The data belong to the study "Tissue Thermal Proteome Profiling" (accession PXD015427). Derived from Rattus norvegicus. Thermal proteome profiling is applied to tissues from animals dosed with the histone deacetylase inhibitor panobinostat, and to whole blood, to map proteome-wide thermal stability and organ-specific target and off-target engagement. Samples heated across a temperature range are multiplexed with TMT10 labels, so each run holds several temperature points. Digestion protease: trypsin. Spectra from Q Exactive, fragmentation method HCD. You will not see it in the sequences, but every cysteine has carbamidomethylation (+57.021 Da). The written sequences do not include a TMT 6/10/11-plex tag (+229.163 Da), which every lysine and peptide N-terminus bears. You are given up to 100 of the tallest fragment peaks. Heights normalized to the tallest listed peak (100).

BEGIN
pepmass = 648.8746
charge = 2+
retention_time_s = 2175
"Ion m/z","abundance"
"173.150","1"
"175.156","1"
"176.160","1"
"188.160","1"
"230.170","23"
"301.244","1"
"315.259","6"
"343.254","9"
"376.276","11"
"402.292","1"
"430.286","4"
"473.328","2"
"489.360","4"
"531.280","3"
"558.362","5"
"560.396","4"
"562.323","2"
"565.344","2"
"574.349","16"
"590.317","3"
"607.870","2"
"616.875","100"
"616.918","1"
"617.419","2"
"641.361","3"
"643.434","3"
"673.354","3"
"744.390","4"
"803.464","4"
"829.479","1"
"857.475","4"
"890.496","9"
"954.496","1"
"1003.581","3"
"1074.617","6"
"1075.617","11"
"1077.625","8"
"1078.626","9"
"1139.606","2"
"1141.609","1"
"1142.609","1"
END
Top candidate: LSCM(+15.99)AIK
Estimated confidence: very high
Other candidates: nothing close
Chemical formula: C50[13C]8H103N11[15N]2O15S2; Theoretical neutral mass: 1295.7347 Da; Precursor mass error: -0.0 ppm; Backbone bonds with an ion: 6 of 6; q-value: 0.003; Source protein: Biotinidase (Btd, Q5FVF9); Location: 136-142; Protein's organism: Rattus norvegicus; Measured neutral mass: 1295.735 Da
Assigned peaks: 230.170 (tag ion) | 315.259 (a1) | 343.254 (b1) | 376.276 (y1) | 402.292 (a2) | 430.286 (b2) | 489.360 (y2) | 560.396 (y3) | 562.323 (a3) | 590.317 (b3) | 616.875 (p-CH4SO(2+)) | 643.434 (y4-CH4SO) | 673.354 (b4-CH4SO) | 744.390 (b5-CH4SO) | 803.464 (y5-CH4SO) | 857.475 (b6-CH4SO) | 890.496 (y6-CH4SO) | 954.496 (y6)